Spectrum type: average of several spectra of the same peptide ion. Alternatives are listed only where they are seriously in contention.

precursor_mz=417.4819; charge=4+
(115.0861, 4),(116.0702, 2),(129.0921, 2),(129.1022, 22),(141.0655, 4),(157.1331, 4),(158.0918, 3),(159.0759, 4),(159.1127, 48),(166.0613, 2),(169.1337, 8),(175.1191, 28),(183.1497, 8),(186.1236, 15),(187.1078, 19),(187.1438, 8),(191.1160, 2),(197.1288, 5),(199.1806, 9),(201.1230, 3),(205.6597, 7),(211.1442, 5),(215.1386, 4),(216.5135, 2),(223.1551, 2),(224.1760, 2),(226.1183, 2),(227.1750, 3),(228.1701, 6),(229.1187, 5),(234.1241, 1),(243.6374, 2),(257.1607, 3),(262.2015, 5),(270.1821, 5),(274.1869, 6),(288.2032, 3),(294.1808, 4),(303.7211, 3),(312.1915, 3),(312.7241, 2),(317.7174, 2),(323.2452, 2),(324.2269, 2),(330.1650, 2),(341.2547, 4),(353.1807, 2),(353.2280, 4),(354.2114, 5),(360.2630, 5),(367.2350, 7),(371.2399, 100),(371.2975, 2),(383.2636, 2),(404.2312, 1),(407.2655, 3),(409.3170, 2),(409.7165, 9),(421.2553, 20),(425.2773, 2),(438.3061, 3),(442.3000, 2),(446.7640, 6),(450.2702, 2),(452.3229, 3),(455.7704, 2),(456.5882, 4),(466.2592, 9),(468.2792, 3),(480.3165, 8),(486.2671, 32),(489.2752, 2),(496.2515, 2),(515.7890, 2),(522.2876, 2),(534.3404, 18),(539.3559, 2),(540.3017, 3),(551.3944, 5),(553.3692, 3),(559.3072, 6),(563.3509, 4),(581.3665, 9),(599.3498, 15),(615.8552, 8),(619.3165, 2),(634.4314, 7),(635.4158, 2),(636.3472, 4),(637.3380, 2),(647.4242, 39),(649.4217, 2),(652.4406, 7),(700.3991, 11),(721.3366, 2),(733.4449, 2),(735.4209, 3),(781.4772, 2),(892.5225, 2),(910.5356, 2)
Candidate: GELHLSVLIENMRR (high)
PTMs: none
Chemical formula: C71H123N23O21S
Calculated monoisotopic mass: 1665.8985 Da
Protein's organism: Escherichia coli
Order not fixed by the main ion series: G1-L3, E10-R13
Peak identities: 158.09: y1-NH3, 159.08: a2, 175.12: y1, 353.18: y5²⁺, 409.72: y6²⁺, 456.59: y11³⁺, 466.26: y7²⁺, 515.79: y8²⁺, 559.31: y9²⁺, 615.86: y10²⁺, 619.32: b6-H2O, 637.34: b6

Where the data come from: organism=Escherichia coli. The method of fragmentation was HCD.